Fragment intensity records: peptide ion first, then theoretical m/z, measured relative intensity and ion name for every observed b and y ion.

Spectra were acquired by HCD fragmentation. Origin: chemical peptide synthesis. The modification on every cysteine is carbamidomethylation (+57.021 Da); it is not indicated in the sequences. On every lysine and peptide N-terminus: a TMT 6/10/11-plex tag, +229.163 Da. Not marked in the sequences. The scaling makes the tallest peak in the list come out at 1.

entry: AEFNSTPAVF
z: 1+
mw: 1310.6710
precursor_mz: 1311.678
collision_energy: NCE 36
#1 166.086 , 0.020 y1
#2 265.155 , 0.040 y2
#3 301.207 , 0.380 b1
#4 430.250 , 0.930 b2
#5 433.245 , 0.040 y4
#6 577.318 , 0.500 b3
#7 691.361 , 1.000 b4
#8 778.393 , 0.770 b5
#9 879.441 , 0.400 b6
#10 976.494 , 0.020 b7
#11 1047.531 , 0.170 b8
#12 1146.599 , 0.030 b9

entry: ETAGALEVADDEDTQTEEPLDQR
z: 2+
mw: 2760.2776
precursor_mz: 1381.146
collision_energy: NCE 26
#1 175.119 , 0.050 y1
#2 303.178 , 1.000 y2
#3 359.213 , 0.080 b1
#4 418.204 , 0.020 y3
#5 460.260 , 0.040 b2
#6 531.298 , 0.070 b3
#7 588.319 , 0.040 b4
#8 628.341 , 0.250 y5
#9 659.356 , 0.080 b5
#10 757.384 , 0.070 y6
#11 772.440 , 0.120 b6
#12 886.427 , 0.040 y7
#13 901.483 , 0.140 b7
#14 987.474 , 0.040 y8
#15 1000.551 , 0.130 b8
#16 1071.588 , 0.050 b9
#17 1115.533 , 0.030 y9
#18 1186.615 , 0.130 b10
#19 1216.580 , 0.170 y10
#20 1301.642 , 0.100 b11
#21 1460.650 , 0.060 y12
#22 1545.712 , 0.080 b13
#23 1575.677 , 0.060 y13

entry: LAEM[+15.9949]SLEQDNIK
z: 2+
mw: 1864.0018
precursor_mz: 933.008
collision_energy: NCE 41
#1 343.254 , 1.000 b1
#2 376.276 , 0.980 y1
#3 414.291 , 0.780 b2
#4 489.360 , 0.300 y2
#5 543.334 , 0.760 b3
#6 603.403 , 0.620 y3
#7 690.369 , 0.050 b4
#8 718.430 , 0.170 y4
#9 777.401 , 0.050 b5
#10 846.488 , 0.150 y5
#11 890.485 , 0.020 b6
#12 975.531 , 0.090 y6
#13 1019.528 , 0.020 b7
#14 1088.615 , 0.100 y7
#15 1175.647 , 0.070 y8

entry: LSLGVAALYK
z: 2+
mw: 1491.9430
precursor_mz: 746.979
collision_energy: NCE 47
#1 343.254 , 0.830 b1
#2 376.276 , 0.550 y1
#3 430.286 , 1.000 b2
#4 539.339 , 0.420 y2
#5 543.370 , 0.300 b3
#6 600.392 , 0.950 b4
#7 652.423 , 0.170 y3
#8 699.460 , 0.470 b5
#9 723.460 , 0.130 y4
#10 770.497 , 0.440 b6
#11 794.497 , 0.110 y5
#12 841.534 , 0.200 b7
#13 950.587 , 0.040 y7
#14 954.619 , 0.030 b8
#15 1150.703 , 0.010 y9

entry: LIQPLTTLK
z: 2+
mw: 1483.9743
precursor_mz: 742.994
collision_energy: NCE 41
#1 343.254 , 1.000 b1
#2 376.276 , 0.380 y1
#3 456.338 , 0.500 b2
#4 489.360 , 0.170 y2
#5 584.397 , 0.370 b3
#6 590.407 , 0.140 y3
#7 681.450 , 0.020 b4
#8 691.455 , 0.150 y4
#9 794.534 , 0.040 b5
#10 804.539 , 0.040 y5
#11 895.581 , 0.030 b6
#12 901.592 , 0.270 y6
#13 996.629 , 0.010 b7
#14 1029.651 , 0.030 y7
#15 1142.735 , 0.020 y8

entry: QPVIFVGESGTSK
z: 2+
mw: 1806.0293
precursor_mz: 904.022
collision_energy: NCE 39
#1 358.229 , 1.000 b1
#2 376.276 , 0.180 y1
#3 455.282 , 0.120 b2
#4 463.308 , 0.140 y2
#5 554.350 , 0.240 b3
#6 564.355 , 0.050 y3
#7 621.377 , 0.080 y4
#8 667.434 , 0.150 b4
#9 708.409 , 0.130 y5
#10 814.502 , 0.090 b5
#11 837.452 , 0.040 y6
#12 894.473 , 0.200 y7
#13 913.571 , 0.030 b6
#14 993.541 , 0.080 y8
#15 1140.610 , 0.090 y9
#16 1253.694 , 0.030 y10
#17 1449.815 , 0.050 y12

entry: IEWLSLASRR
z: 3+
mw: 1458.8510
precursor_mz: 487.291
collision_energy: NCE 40
#1 166.114 , 0.010 y2²⁺
#2 175.119 , 0.540 y1
#3 209.630 , 0.010 y3²⁺
#4 245.148 , 0.040 y4²⁺
#5 301.690 , 0.060 y5²⁺
#6 331.220 , 0.020 y2
#7 343.254 , 0.240 b1
#8 345.206 , 0.090 y6²⁺
#9 401.748 , 0.040 y7²⁺
#10 418.252 , 0.060 y3
#11 472.297 , 1.000 b2
#12 489.289 , 0.120 y4
#13 494.788 , 0.090 y8²⁺
#14 559.309 , 0.080 y9²⁺
#15 602.373 , 0.060 y5
#16 643.377 , 0.050 b9²⁺
#17 658.376 , 0.580 b3
#18 689.405 , 0.150 y6
#19 771.460 , 0.150 b4
#20 802.489 , 0.040 y7
#21 858.492 , 0.120 b5
#22 988.569 , 0.020 y8
#23 1042.613 , 0.010 b7
#24 1117.611 , 0.010 y9
#25 1129.646 , 0.010 b8

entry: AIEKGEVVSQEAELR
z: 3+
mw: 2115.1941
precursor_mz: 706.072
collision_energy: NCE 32
#1 175.119 , 0.350 y1
#2 288.203 , 0.810 y2
#3 301.207 , 0.170 b1
#4 414.291 , 0.080 b2
#5 450.800 , 0.120 b4²⁺
#6 479.310 , 0.060 b5²⁺
#7 488.283 , 0.250 y4
#8 543.334 , 0.160 b3
#9 543.832 , 0.470 b6²⁺
#10 593.366 , 0.440 b7²⁺
#11 617.325 , 0.040 y5
#12 642.900 , 0.430 b8²⁺
#13 686.416 , 0.170 b9²⁺
#14 745.384 , 0.050 y6
#15 750.445 , 0.190 b10²⁺
#16 787.441 , 0.180 y12²⁺
#17 814.967 , 0.520 b11²⁺
#18 832.416 , 0.240 y7
#19 850.485 , 0.320 b12²⁺
#20 851.962 , 0.160 y13²⁺
#21 908.504 , 0.210 y14²⁺
#22 915.006 , 1.000 b13²⁺
#23 931.484 , 0.160 y8
#24 971.549 , 0.220 b14²⁺
#25 1030.553 , 0.130 y9
#26 1216.617 , 0.090 y11

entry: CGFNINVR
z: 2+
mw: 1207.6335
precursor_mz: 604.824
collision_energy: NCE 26
#1 175.119 , 1.000 y1
#2 274.187 , 0.110 y2
#3 388.230 , 0.100 y3
#4 390.201 , 0.430 b1
#5 447.222 , 0.110 b2
#6 501.314 , 0.060 y4
#7 594.291 , 0.230 b3
#8 615.357 , 0.120 y5
#9 708.334 , 0.760 b4
#10 762.426 , 0.070 y6
#11 819.447 , 0.640 y7
#12 821.418 , 0.560 b5
#13 935.461 , 0.840 b6
#14 1034.529 , 0.670 b7